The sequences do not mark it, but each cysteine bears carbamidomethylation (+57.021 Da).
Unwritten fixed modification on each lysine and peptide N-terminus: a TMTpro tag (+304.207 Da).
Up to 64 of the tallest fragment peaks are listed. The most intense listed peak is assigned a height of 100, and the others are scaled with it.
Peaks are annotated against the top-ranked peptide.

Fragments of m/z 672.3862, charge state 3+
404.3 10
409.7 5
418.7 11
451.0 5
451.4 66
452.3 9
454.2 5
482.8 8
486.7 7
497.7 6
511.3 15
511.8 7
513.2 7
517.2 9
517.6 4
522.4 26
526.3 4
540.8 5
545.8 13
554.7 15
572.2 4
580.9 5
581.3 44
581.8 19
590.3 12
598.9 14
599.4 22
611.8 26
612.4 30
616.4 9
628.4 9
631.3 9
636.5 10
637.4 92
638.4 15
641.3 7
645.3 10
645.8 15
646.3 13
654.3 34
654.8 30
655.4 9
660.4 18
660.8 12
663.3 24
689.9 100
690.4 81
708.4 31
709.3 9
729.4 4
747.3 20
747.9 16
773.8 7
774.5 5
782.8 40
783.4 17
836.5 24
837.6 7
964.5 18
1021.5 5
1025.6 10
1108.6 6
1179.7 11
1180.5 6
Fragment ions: 689.9: b11++, 637.4: y3+, 451.4: y1+, 581.3: b9-H2O++ or y9-H2O++, 782.8: b13++, 654.3: b10++, 708.4: y4+, 522.4: y2+, 836.5: y5+ or b5+, 747.3: b12++, 964.5: b6+, 511.3: b7++, 554.7: b8++, 638.4: y3+ isotope, 545.8: b8-H2O++, 590.3: y9++ or b9++, 1179.7: y9+ or b9+, 404.3: b1+, 709.3: y4+ isotope, 616.4: b3+, 452.3: y1+ isotope, 773.8: b13-H2O++, 1108.6: b8+, 497.7: y7++, 1021.5: b7+, 454.2: y6++, 526.3: y8++
Ranking:
  VIVGYQGSAQADAK 0.99
Elemental formula: C77[13C]14H149N19[15N]4O27; Calculated monoisotopic mass: 2014.1344 Da; Precursor mass error: +1.2 ppm; Matched intensity: 56%; Backbone bonds with an ion: 9 of 13; Order not shown by the fragments: I2-V3, G4-Q6, A9-Q10

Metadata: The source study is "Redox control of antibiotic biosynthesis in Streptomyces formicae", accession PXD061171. Sample organism: Streptomyces formicae. Conditions of this sample: material: whole-cell biomass; medium: SFM agar; time: 5 days growth. Protein cleavage by trypsin. Spectra from Orbitrap Eclipse, fragmentation method CID. Expect fragment mass errors of up to 0.5 m/z.